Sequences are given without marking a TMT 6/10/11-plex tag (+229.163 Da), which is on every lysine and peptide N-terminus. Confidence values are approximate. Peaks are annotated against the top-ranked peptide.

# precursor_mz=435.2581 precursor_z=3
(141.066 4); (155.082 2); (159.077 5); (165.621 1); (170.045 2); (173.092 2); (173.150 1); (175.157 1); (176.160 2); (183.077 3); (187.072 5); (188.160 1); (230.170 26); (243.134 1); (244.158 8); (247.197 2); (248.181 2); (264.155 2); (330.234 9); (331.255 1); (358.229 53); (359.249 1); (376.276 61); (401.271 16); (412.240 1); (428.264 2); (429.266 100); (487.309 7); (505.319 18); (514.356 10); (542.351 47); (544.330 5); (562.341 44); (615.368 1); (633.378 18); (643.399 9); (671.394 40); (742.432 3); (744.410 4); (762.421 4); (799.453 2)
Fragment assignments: 376.276 = y1 +K | 505.319 = y2 +E | 562.341 = y3 +G | 633.378 = y4 +A | 762.421 = y5 +E | 358.229 = b1 +Q | 429.266 = b2 +A | 542.351 = b3 +L | 671.394 = b4 +E | 742.432 = b5 +A | 799.453 = b6 +G | 359.249 = y1-NH3 | 487.309 = y2-H2O | 244.158 = y2-H2O²⁺ | 544.330 = y3-H2O | 615.368 = y4-H2O | 744.410 = y5-H2O | 412.240 = b2-NH3 | 330.234 = a1 | 401.271 = a2 | 514.356 = a3 | 643.399 = a4 | 159.077 = int(GE-CO) | 187.072 = int(GE) | 243.134 = int(LE) | 230.170 = whole tag
Proposed peptide: QALEAGEK
Posterior probability: 0.99
Next best: none close
Mods: only the fixed ones
Calculated mass: 1302.7549 Da
Share of listed intensity explained: 95%
Bond coverage: 7 of 7
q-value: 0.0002
Observed mass: 1302.752 Da
Stretches of unproven order: none

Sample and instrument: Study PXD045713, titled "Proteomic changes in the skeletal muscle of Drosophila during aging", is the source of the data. Source species: Drosophila melanogaster. Sample conditions: run type: fraction series; strain: w1118; material: thorax (skeletal muscle), male; mixed conditions: age 1 week and 8 weeks; fraction: 8. The digestion used trypsin. Recorded with HCD fragmentation (instrument: Orbitrap Fusion).